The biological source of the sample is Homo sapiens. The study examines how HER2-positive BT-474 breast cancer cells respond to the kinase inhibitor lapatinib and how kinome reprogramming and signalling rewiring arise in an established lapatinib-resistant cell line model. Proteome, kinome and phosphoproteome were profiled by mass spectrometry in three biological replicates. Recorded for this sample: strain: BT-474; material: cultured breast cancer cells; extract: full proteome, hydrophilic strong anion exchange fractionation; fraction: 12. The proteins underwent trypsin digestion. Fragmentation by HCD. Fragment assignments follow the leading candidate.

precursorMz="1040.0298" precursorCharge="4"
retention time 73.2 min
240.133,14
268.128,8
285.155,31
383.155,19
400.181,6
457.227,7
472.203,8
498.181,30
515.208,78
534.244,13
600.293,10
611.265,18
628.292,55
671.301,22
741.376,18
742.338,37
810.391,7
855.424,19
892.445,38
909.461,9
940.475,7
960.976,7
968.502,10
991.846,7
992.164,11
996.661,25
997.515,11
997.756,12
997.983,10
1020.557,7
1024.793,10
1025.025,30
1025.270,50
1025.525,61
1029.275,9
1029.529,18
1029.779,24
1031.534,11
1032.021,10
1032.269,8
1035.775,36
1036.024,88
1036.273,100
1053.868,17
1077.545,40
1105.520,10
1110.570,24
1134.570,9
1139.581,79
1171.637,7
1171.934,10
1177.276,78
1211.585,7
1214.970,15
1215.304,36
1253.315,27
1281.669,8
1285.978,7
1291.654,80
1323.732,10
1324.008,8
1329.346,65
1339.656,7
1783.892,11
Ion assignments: 534.244 = y4; 671.301 = y5 +H; 742.338 = y6 +A; 855.424 = y7 +I; 968.502 = y8 +L; 1211.585 = y10 +NE; 1339.656 = y11 +Q; 1783.892 = y15; 892.445 = y15++; 960.976 = y16++ +H; 1105.520 = y18++ +EC[Carbamidomethyl]; 1053.868 = y27+++; 1077.545 = y28+++ +A; 1110.570 = y29+++ +V; 1139.581 = y30+++ +S; 1177.276 = y31+++ +L; 1214.970 = y32+++ +I; 1253.315 = y33+++ +D; 1291.654 = y34+++ +D; 1329.346 = y35+++ +I; 285.155 = b2 +[Carbamyl]-QI; 400.181 = b3 +D; 515.208 = b4 +D; 628.292 = b5 +I; 741.376 = b6 +L; 268.128 = b2-NH3; 383.155 = b3-NH3; 498.181 = b4-NH3; 611.265 = b5-NH3; 810.391 = b7-H2O; 909.461 = b8-H2O; 600.293 = a5; 1035.775 = parent-NH3++++; 457.227 = int IDDI; 1036.024 = parent-NH3++++ iso1; 1036.273 = parent-NH3++++ iso2; 1215.304 = y32+++ iso1
Match: [Carbamyl]-QIDDILSVASVRPAVLQVEC[Carbamidomethyl]HPYLAQNELIAHC[Carbamidomethyl]QAR
Match confidence: very strong, 99%
Calculated monoisotopic mass: 4156.0946 Da | Error: -1.1 ppm | Bonds covered: 19 of 35 | Measured neutral mass: 4156.090 Da | Order not fixed by the main ion series: S10-V18, E19-C20, P22-A25, N27-E28, C33-R36